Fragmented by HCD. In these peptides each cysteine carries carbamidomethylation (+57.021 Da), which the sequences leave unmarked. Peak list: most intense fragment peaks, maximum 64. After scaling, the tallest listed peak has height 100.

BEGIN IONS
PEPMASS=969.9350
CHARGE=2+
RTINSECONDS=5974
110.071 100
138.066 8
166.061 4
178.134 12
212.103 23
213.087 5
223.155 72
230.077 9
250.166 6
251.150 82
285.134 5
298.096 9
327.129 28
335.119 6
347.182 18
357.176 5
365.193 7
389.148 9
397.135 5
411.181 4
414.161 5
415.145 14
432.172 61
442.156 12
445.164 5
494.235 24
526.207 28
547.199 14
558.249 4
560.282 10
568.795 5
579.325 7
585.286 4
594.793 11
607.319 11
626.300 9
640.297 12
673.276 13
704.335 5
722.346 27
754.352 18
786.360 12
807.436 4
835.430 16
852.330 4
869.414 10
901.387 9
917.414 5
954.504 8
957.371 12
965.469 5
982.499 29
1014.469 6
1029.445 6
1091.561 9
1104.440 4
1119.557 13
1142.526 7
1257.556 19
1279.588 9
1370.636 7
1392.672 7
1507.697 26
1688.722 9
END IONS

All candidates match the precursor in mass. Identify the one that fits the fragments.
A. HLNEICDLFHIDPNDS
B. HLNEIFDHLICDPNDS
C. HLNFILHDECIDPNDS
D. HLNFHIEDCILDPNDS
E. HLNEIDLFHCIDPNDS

E
b and y ions matched in the spectrum: 15 for A, 15 for B, 14 for C, 12 for D and 21 for E.

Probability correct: 0.99
Identified fragments:
immonium H	110.071
b2	251.150
a2	223.155
y4	432.172
b8	982.499
internal-HCID	526.207
internal-DPN	327.129
b6	722.346
b12	1507.697
b4	494.235
internal-PN	212.103
b12++	754.352
b3-H2O	347.182
b7	835.430
y4-NH3	415.145
y5	547.199
b9	1119.557
b10++	640.297
internal-DPND	442.156
y8	957.371
b5	607.319
b9++	560.282
internal-HC	298.096
internal-ND	230.077
b10	1279.588
y14	1688.722
internal-CID	389.148
a9	1091.561
a8	954.504
b11	1392.672
b3	365.193
a5	579.325
y3	335.119
internal-DP	213.087
internal-FHC	445.164
b6-H2O	704.335
b15++	917.414
b8-NH3	965.469
y4-H2O	414.161
internal-FH	285.134
internal-LNE	357.176
internal-HCI	411.181
internal-LFHC	558.249
y9	1104.440
a7	807.436